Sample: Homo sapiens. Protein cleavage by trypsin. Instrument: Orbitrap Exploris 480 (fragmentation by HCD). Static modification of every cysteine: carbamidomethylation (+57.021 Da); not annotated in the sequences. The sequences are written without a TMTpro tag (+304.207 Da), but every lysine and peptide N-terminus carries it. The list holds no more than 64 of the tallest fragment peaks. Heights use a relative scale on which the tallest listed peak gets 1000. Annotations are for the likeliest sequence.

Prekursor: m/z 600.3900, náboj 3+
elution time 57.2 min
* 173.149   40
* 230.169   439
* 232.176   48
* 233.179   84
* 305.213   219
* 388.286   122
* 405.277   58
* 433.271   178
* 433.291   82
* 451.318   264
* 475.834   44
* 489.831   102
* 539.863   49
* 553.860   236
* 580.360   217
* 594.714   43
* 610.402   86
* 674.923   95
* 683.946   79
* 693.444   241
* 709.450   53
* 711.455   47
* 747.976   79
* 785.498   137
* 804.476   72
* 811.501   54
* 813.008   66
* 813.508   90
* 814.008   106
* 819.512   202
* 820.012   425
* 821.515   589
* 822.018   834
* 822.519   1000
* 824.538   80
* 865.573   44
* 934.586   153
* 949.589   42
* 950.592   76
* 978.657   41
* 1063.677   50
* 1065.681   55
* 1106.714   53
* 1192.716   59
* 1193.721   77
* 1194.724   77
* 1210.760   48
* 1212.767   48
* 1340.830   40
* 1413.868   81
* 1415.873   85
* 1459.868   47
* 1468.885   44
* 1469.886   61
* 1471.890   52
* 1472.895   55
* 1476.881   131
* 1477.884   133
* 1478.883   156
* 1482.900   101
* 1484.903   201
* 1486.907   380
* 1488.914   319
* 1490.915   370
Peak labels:
intact tag	305.213
a1	405.277
b1	433.271
b2^2	433.291
y1	451.318
b3^2	489.831
b4^2	553.860
y2	580.360
parent-NH3^3	594.714
b5^2	610.402
b6^2	674.923
y6^2	683.946
y3	693.444
y4-NH3	804.476
b2	865.573
y5	934.586
b3	978.657
b4	1106.714
Best candidate: QKLQLEK [0.99]
Elemental formula: C63[13C]21H146N14[15N]6O21
Calculated mass: 1798.1498 Da
Matched intensity: 23%